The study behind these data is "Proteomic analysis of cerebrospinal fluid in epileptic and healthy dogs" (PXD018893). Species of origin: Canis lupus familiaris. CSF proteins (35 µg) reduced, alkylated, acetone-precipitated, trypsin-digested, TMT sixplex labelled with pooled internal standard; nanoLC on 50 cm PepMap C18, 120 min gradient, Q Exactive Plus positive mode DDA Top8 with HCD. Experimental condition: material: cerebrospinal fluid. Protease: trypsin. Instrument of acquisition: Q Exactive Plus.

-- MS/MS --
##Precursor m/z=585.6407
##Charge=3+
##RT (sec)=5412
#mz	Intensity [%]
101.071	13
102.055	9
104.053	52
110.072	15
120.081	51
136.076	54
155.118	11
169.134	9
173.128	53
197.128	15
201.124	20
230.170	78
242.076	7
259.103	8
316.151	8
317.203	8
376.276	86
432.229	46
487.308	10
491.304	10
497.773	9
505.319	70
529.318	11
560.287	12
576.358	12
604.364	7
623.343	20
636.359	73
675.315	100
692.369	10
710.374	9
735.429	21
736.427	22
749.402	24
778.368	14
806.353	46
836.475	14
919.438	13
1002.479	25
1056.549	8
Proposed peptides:
1) [TMT6plex]-SN[Deamidated]QDMLTVMEK[TMT6plex] (0.98)
Mods: a TMT 6/10/11-plex tag on the N-terminus, deamidation on N2 and a TMT 6/10/11-plex tag on K11
Molecular formula: C68[13C]8H129N15[15N]2O25S2
Error: +0.4 ppm
Intensity explained: 69%
Bond coverage: 10 of 10
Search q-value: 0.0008
Peak assignments: b4 675.32, y1 376.28, whole tag 230.17, y3 636.36, y2 505.32, internal TV-CO 173.13, immonium M 104.05, b5 806.35, b2 432.23, b7-H2O 1002.48, y4 735.43, internal TV 201.12, y5 836.48, b6 919.44, immonium Q 101.07, b3 560.29, y2-H2O 487.31, immonium E 102.06, b1 317.20